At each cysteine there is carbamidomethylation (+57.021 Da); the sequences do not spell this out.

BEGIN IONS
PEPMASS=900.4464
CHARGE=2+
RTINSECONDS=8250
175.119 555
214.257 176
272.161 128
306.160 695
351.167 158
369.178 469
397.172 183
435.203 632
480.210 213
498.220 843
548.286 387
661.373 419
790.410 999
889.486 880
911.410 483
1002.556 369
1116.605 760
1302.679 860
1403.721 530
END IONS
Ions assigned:
* 175.12 = y1
* 306.16 = y2
* 435.20 = y3
* 548.29 = y4
* 661.37 = y5
* 790.41 = y6
* 889.49 = y7
* 1002.56 = y8
* 1116.61 = y9
* 1302.68 = y11
* 1403.72 = y12
* 397.17 = b4
* 498.22 = b5
* 911.41 = b9
* 480.21 = b5-H2O
* 369.18 = a4
* 272.16 = int(GLT)
First choice: (-17.03)-QDGLTGENLVELLEMR (prob. 99%)
Molecular formula: C76H126N20O28S | Explained intensity: 97% | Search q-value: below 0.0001 | Protein match: 30S ribosomal protein S4 (rpsD, A0ACD4BAF8) | Observed mass: 1798.878 Da | Residues the ladder does not order: Q1-L4, G6-E7

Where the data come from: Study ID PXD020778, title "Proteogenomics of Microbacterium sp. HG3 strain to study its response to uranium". This sample is of Microbacterium sp. origin. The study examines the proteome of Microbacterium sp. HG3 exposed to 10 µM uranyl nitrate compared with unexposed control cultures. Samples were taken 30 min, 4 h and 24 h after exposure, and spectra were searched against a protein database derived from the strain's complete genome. Conditions of this sample: strain: HG3. Enzyme: trypsin. The experiment used Q Exactive HF as its mass spectrometer.